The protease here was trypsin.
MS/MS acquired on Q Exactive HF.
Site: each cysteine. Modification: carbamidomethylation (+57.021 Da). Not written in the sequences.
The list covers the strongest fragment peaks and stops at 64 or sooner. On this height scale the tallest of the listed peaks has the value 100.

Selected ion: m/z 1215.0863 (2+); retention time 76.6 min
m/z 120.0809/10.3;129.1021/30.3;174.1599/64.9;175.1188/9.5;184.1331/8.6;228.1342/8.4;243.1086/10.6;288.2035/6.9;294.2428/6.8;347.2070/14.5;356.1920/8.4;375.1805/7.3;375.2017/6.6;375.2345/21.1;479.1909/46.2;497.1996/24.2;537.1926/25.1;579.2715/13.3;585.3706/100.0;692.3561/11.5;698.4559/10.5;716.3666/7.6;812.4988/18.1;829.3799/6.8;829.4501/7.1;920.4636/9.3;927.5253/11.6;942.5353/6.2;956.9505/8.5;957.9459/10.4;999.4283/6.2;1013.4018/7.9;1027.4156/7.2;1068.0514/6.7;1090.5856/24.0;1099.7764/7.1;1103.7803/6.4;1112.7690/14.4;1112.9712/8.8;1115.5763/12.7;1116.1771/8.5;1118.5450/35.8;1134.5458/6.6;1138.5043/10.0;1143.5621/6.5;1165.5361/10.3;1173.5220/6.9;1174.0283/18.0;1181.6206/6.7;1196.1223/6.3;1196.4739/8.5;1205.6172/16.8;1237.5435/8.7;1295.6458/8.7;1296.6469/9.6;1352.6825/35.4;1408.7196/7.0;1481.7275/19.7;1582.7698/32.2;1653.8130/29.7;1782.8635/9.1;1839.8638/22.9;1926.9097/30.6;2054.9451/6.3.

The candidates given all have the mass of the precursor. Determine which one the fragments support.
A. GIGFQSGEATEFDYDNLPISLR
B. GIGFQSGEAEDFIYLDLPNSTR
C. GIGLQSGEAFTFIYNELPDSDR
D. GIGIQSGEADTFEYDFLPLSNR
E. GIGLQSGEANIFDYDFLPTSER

Candidate A, GIGFQSGEATEFDYDNLPISLR.

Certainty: 99%
Peak labels: 120.0809 F immonium, 175.1188 y1, 228.1342 b3, 288.2035 y2, 347.2070 a4, 375.2017 b4, 375.2345 y3, 585.3706 y5, 698.4559 y6, 812.4988 y7, 829.3799 b9-H2O, 927.5253 y8, 1090.5856 y9, 1205.6172 y10, 1352.6825 y11, 1481.7275 y12, 1582.7698 y13, 1653.8130 y14, 1782.8635 y15, 1839.8638 y16, 1926.9097 y17, 2054.9451 b19